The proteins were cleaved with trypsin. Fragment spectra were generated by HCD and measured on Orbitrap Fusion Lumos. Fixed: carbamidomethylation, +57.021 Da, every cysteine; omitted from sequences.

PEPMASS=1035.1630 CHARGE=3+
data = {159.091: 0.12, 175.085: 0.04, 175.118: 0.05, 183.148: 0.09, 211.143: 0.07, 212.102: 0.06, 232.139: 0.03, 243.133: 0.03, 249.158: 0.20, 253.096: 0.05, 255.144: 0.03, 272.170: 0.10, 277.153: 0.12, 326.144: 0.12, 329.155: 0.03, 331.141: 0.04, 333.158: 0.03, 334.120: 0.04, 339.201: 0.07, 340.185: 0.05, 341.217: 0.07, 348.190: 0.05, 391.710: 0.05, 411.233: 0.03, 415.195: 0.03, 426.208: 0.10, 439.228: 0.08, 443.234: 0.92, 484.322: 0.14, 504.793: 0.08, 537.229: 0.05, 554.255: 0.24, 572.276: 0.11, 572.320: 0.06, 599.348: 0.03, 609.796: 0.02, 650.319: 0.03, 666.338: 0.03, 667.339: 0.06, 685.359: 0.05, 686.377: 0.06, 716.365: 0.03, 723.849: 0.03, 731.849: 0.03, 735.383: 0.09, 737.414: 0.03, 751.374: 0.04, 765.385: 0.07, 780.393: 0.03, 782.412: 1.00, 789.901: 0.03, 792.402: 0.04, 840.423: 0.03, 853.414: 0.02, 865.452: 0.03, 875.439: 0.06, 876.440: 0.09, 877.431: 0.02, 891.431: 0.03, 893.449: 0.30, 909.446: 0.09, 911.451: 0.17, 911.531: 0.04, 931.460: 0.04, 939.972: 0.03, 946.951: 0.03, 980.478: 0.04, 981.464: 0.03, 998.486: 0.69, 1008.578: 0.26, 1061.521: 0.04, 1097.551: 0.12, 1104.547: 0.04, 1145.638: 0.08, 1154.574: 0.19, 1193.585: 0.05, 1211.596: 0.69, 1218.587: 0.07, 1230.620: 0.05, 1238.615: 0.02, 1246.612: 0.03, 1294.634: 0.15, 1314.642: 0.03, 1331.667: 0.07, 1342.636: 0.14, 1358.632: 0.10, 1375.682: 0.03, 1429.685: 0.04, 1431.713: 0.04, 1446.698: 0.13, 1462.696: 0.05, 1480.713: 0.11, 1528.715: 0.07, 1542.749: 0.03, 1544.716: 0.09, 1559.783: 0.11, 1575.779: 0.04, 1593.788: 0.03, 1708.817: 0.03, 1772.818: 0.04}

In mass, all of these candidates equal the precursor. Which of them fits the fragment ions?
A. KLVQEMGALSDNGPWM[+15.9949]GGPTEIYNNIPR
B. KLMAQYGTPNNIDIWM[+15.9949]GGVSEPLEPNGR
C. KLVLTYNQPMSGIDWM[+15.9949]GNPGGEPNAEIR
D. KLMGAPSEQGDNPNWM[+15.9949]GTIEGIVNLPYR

B, peptide KLMAQYGTPNNIDIWM[+15.9949]GGVSEPLEPNGR.

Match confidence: secure, 98%
Identified fragments: y1 = 175.118, y2 = 232.139, y4 = 443.234, y5 = 572.276, y6 = 685.359, y7 = 782.412, y7++ = 391.710, y8 = 911.451, y9 = 998.486, y10 = 1097.551, y11 = 1154.574, y12 = 1211.596, y13 = 1358.632, y14 = 1544.716, y16 = 1772.818, b5 = 572.320, b6 = 735.383, b7 = 792.402, b8 = 893.449, b10 = 1104.547, b11 = 1218.587, b11++ = 609.796, b12 = 1331.667, b12++ = 666.338, b13 = 1446.698, b13++ = 723.849, b14 = 1559.783, b14++ = 780.393, b16++ = 946.951, y3-NH3 = 329.155, y4-NH3 = 426.208, y7-NH3 = 765.385, y9-H2O = 980.478, y9-NH3 = 981.464, y12-H2O = 1193.585, y13-CH4SO = 1294.634, y14-CH4SO = 1480.713, y15-CH4SO = 1593.788, y16-CH4SO = 1708.817, b8-H2O = 875.439, b12-NH3 = 1314.642, b14-NH3 = 1542.749, a8 = 865.452, int PL-CO = 183.148, int PL = 211.143, int PN = 212.102, int LE = 243.133, int PNN = 326.144, int MAQ = 331.141, int WM[+15.9949] = 334.120, int EPL = 340.185, int DIW = 415.195, int PNNI = 439.228, int PNNID = 554.255, int PNNIDI = 667.339, immonium W = 159.091